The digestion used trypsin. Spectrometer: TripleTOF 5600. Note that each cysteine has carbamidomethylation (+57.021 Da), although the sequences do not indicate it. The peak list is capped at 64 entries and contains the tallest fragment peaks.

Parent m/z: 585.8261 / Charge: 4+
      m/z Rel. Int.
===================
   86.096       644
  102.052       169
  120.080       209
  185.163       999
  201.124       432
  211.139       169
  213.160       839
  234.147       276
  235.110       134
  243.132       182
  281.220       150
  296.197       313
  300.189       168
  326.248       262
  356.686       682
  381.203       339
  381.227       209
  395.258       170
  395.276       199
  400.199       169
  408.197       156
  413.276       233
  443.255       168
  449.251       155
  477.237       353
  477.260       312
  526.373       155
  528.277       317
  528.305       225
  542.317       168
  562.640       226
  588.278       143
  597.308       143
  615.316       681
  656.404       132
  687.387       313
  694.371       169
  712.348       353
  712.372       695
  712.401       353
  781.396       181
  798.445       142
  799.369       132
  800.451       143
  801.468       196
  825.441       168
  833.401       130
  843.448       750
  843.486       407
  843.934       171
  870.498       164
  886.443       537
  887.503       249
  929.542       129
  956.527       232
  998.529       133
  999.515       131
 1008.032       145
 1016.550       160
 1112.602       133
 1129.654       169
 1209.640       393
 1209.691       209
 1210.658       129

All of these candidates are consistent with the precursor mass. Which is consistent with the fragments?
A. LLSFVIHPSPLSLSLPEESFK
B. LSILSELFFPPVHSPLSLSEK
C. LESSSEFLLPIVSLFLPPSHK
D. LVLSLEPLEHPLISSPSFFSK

Selected: D, LVLSLEPLEHPLISSPSFFSK.

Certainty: 99%
Assigned peaks: 185.163 a2 | 213.160 b2 | 843.448 y15++ | 712.372 y6 | 356.686 y6++ | 615.316 y5 | 86.096 imm(L/I) | 886.443 y8 | 201.124 internal-LS | 1209.640 y11 | 528.277 y4 | 687.387 internal-PLEHPL | 234.147 y2 | 326.248 b3 | 413.276 b4 | 562.640 y15+++ | 120.080 imm(F) | 781.396 y7-H2O | 395.258 b4-H2O | 400.199 y7++ | 443.255 internal-LSLE | 1008.032 y18++ | 597.308 y5-H2O | 235.110 internal-SF | 1112.602 y10 | 999.515 y9